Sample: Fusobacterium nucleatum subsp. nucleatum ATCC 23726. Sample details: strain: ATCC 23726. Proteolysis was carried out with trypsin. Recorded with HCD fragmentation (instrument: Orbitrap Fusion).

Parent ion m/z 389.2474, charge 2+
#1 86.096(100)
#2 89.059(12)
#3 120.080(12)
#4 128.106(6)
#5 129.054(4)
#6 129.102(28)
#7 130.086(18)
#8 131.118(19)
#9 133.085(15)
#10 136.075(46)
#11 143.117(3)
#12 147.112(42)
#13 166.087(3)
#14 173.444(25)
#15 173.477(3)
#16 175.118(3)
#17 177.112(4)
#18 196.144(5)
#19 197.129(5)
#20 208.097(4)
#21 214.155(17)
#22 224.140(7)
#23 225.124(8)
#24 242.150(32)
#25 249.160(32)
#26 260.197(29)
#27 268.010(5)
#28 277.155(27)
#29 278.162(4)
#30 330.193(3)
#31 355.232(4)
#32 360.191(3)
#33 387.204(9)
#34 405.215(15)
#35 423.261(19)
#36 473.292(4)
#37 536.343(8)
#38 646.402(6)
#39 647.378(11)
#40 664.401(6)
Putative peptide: GLALYIK
Confidence: 80%
Other contenders: none found
Neutral mass: 776.480 Da
Explained peaks:
#1 86.096(100) <imm. L/I>
#2 89.059(12) <none>
#3 120.080(12) <none>
#4 128.106(6) <none>
#5 129.054(4) <none>
#6 129.102(28) <y1-H2O>
#7 130.086(18) <y1-NH3>
#8 131.118(19) <none>
#9 133.085(15) <none>
#10 136.075(46) <imm. Y>
#11 143.117(3) <a2>
#12 147.112(42) <y1>
#13 166.087(3) <none>
#14 173.444(25) <none>
#15 173.477(3) <none>
#16 175.118(3) <none>
#17 177.112(4) <none>
#18 196.144(5) <none>
#19 197.129(5) <none>
#20 208.097(4) <none>
#21 214.155(17) <a3>
#22 224.140(7) <b3-H2O>
#23 225.124(8) <none>
#24 242.150(32) <b3>
#25 249.160(32) <int. LY-CO>
#26 260.197(29) <y2>
#27 268.010(5) <none>
#28 277.155(27) <int. LY>
#29 278.162(4) <none>
#30 330.193(3) <none>
#31 355.232(4) <b4>
#32 360.191(3) <none>
#33 387.204(9) <none>
#34 405.215(15) <none>
#35 423.261(19) <y3>
#36 473.292(4) <none>
#37 536.343(8) <y4>
#38 646.402(6) <none>
#39 647.378(11) <none>
#40 664.401(6) <none>